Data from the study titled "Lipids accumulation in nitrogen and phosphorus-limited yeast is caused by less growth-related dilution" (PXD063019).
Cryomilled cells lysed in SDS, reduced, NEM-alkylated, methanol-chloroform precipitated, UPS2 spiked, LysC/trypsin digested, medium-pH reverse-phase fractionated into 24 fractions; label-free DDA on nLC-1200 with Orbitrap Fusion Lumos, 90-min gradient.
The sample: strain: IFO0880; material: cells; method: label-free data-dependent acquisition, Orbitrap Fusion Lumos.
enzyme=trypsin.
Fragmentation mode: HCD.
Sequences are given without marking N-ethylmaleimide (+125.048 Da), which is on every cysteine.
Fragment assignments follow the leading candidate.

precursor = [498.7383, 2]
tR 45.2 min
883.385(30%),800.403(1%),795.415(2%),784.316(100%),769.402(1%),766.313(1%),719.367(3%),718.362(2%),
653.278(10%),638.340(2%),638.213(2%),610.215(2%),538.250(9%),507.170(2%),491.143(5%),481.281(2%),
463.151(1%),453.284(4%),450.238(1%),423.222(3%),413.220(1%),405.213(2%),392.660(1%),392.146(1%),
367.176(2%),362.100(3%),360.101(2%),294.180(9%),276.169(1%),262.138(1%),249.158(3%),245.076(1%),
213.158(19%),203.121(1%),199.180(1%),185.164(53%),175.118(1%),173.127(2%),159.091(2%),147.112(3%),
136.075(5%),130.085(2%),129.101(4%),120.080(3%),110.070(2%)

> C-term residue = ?
Lysine, K.

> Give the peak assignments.
147.112 -> y1 +K, 294.180 -> y2 +F, 423.222 -> y3 +E, 538.250 -> y4 +D, 653.278 -> y5 +D, 784.316 -> y6 +M, 392.660 -> y6²⁺, 883.385 -> y7 +V, 213.158 -> b2 +IV, 129.101 -> y1-H2O, 130.085 -> y1-NH3, 276.169 -> y2-H2O, 405.213 -> y3-H2O, 766.313 -> y6-H2O, 185.164 -> a2, 245.076 -> DE internal, 360.101 -> DDE internal, 362.100 -> MDD internal, 392.146 -> DEF internal, 491.143 -> MDDE internal, 507.170 -> DDEF internal, 120.080 -> F immonium

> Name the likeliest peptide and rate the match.
IVMDDEFK
How sure: 99%

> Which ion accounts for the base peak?
Ion y6 is the peak at m/z 784.316: the last 6 residues (MDDEFK), charge 1+.

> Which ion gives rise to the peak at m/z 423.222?
You are looking at y3 at m/z 423.222, which corresponds to the last 3 residues (EFK), charge 1+.

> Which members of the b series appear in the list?
b2.